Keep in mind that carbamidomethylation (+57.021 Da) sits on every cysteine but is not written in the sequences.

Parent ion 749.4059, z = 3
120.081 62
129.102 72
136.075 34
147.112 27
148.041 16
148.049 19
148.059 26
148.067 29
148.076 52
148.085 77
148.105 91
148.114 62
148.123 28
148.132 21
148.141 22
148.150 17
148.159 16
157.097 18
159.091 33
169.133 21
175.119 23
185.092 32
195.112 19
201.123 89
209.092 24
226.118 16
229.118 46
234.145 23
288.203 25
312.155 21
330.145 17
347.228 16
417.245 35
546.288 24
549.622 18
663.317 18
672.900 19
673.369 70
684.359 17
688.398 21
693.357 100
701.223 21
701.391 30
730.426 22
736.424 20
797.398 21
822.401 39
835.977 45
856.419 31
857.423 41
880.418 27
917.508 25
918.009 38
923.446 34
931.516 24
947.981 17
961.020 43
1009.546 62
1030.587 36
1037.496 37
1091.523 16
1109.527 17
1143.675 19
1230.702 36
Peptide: VEPSYAQQLSIVDKQNVLSK
Probability: 99%
Modified residues: none; Precursor error: +0.2 ppm; Measured neutral mass: 2245.196 Da; Residues whose order the peaks leave open: V1-E2, A6-Q7, Q8-L9, D13-K14, Q15-V17
Ions assigned:
129.102: y1-H2O
136.075: imm(Y)
147.112: y1
201.123: a2
229.118: b2
234.145: y2
347.228: y3
673.369: y18 3+
688.398: y6
736.424: y13 2+
835.977: y15 2+
917.508: y16 2+
918.009: y16 2+ 13C
931.516: y8
961.020: y17 2+
1009.546: y18 2+
1030.587: y9
1143.675: y10
1230.702: y11

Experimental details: Proteolytic enzyme: trypsin. The spectra were recorded on Orbitrap Fusion.